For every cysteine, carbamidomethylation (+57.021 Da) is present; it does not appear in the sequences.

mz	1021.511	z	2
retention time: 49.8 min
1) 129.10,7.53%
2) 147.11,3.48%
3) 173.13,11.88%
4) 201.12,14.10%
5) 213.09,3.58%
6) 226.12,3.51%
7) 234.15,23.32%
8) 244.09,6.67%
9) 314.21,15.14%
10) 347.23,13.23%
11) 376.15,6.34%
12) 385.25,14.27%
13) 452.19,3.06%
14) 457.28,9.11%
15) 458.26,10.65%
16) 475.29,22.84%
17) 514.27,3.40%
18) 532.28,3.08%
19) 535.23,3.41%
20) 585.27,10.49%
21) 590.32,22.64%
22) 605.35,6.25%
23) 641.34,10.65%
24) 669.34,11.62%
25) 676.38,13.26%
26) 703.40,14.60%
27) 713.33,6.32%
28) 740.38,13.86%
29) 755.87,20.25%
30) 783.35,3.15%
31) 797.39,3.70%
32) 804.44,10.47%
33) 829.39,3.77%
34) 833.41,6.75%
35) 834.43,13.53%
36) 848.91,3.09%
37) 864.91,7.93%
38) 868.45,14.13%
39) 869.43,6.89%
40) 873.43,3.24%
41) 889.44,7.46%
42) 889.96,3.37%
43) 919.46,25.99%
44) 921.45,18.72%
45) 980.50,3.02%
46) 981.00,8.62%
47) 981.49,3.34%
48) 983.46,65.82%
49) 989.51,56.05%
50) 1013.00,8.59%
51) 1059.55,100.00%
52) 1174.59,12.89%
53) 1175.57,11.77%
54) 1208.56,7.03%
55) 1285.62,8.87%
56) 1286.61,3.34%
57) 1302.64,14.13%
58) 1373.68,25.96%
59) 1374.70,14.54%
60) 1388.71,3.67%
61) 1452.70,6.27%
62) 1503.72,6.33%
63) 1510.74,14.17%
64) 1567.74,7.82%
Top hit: SILAM(ox)HAQDPQMLDQLSK
Confidence: 99%
Calculated mass: 2040.9972 Da; Explained intensity: 88%
Interpreted peaks: 1059.55 (y9), 983.46 (b9), 989.51 (precursor-CH4SO++), 919.46 (b9-CH4SO), 1373.68 (y12), 234.15 (y2), 475.29 (y4), 590.32 (y5), 755.87 (y13++), 921.45 (y16++), 314.21 (b3), 703.40 (y6), 385.25 (b4), 1510.74 (y13), 868.45 (b8), 1302.64 (y11), 201.12 (b2), 740.38 (b7), 834.43 (y7), 676.38 (b7-CH4SO), 347.23 (y3), 1174.59 (y10), 173.13 (a2), 669.34 (b6), 458.26 (y4-NH3), 641.34 (a6), 585.27 (int. PQMLD), 804.44 (b8-CH4SO), 457.28 (y4-H2O), 1285.62 (y11-NH3), 1013.00 (precursor-NH3++), 864.91 (y15++), 1567.74 (b14), 129.10 (y1-H2O), 1208.56 (b11), 244.09 (int. QD), 713.33 (int. PQMLDQ), 1452.70 (b13), 605.35 (b6-CH4SO), 829.39 (y14++), 797.39 (y14-CH4SO++), 1388.71 (b13-CH4SO), 213.09 (int. DP), 226.12 (int. PQ), 147.11 (y1), 514.27 (b5-H2O), 532.28 (b5), 452.19 (int. HAQD)

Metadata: The sample originates from Homo sapiens. Digestion of the proteins employed trypsin. Precursor fragmentation: HCD.